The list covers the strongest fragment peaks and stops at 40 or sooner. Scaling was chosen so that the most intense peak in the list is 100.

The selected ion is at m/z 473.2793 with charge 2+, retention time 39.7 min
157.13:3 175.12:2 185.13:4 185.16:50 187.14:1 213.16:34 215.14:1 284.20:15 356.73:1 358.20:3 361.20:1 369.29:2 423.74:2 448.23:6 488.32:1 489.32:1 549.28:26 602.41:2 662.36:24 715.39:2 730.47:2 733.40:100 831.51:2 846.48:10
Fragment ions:
175.12 → y1
361.20 → y2
448.23 → y3
549.28 → y4
662.36 → y5
733.40 → y6
846.48 → y7
423.74 → y7²⁺
213.16 → b2
284.20 → b3
715.39 → y6-H2O
358.20 → y6-H2O²⁺
185.16 → a2
157.13 → int LA-CO
185.13 → int LA
187.14 → int LT-CO
215.14 → int LT
Candidate sequences: {"VLALTSWR": 0.99}
Modifications: none | Calculated mass: 944.5444 Da | Mass error: -0.3 ppm | Residues the ladder does not order: none

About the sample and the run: Experimental condition: run type: standard. Fragmentation: HCD. Source: synthetic peptides.